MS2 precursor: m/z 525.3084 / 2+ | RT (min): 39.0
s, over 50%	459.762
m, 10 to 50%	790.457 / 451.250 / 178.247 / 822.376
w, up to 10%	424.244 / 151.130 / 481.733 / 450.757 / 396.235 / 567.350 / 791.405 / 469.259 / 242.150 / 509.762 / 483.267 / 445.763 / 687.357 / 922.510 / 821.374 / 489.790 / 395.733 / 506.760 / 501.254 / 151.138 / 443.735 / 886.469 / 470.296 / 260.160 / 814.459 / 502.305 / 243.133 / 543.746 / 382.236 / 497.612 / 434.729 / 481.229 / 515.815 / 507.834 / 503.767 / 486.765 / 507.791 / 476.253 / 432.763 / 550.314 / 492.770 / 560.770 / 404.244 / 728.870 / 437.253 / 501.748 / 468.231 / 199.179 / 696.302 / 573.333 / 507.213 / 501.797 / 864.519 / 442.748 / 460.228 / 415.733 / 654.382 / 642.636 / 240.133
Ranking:
1. APARSPPLQL 0.99
Mods: none
Chemical formula: C47H80N14O13
Calculated mass: 1048.6029 Da
Explained intensity: 50%
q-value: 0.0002
Protein match: Zinc finger protein 646 (ZNF646, O15015)
Precursor neutral mass: 1048.602 Da
Residues whose order the peaks leave open: P2-A3, P7-L8
Peak labels:
m/z 260.160: y(2)
m/z 470.296: y(4)
m/z 567.350: y(5)
m/z 654.382: y(6)
m/z 489.790: y(9)++
m/z 240.133: b(3)
m/z 396.235: b(4)
m/z 483.267: b(5)
m/z 790.457: b(8)
m/z 395.733: b(8)++
m/z 459.762: b(9)++
m/z 242.150: y(2)-H2O
m/z 243.133: y(2)-NH3
m/z 450.757: b(9)-H2O++
m/z 451.250: b(9)-NH3++

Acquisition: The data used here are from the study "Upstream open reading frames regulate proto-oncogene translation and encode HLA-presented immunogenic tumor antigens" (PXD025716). The biological material was derived from Homo sapiens. Experimental condition: material: CD34-enriched hematopoietic progenitor cells from mobilized blood; clinical group: benign (no hematological malignancy); extract: HLA class I peptides (W6/32 immunoaffinity); method: nano-LC-MS/MS, Orbitrap Fusion Lumos, CID, positive. Was there a digestion step? No, the peptides were measured without protease treatment. Peptide fragmentation: CID.